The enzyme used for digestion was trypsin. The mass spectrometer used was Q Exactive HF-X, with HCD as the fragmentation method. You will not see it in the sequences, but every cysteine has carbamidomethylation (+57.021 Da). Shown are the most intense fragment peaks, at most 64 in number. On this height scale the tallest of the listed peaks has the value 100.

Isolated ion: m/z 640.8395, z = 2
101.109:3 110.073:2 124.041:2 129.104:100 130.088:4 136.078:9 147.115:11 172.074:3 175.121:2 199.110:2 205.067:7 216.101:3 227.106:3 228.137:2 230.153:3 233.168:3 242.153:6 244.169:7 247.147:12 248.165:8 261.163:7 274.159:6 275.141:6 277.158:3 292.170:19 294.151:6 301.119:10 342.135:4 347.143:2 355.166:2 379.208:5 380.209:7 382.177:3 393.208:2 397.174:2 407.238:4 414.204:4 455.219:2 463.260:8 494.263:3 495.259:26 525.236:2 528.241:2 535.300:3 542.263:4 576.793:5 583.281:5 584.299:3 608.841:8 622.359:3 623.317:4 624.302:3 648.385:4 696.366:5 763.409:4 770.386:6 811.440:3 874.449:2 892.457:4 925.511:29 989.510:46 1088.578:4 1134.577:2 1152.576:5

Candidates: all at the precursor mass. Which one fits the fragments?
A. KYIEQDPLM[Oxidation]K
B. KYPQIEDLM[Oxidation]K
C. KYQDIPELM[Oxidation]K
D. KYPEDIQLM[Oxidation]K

Which one? D, KYPEDIQLM[Oxidation]K.

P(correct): 0.99
Explained peaks:
101.109	a1
129.104	y1-18
130.088	y1-17
136.078	Imm-Y
147.115	y1
230.153	y2-64
274.159	b2-18
275.141	b2-17
292.170	b2
294.151	y2
342.135	internal PED
407.238	y3
455.219	internal PEDI
463.260	y8-64^2
494.263	b8^2
495.259	y8^2
535.300	y4
576.793	y9^2
583.281	internal PEDIQ
608.841	parent-64^2
648.385	y5
696.366	internal PEDIQL
763.409	y6
874.449	y7-18
892.457	y7
925.511	y8-64
989.510	y8
1088.578	y9-64
1152.576	y9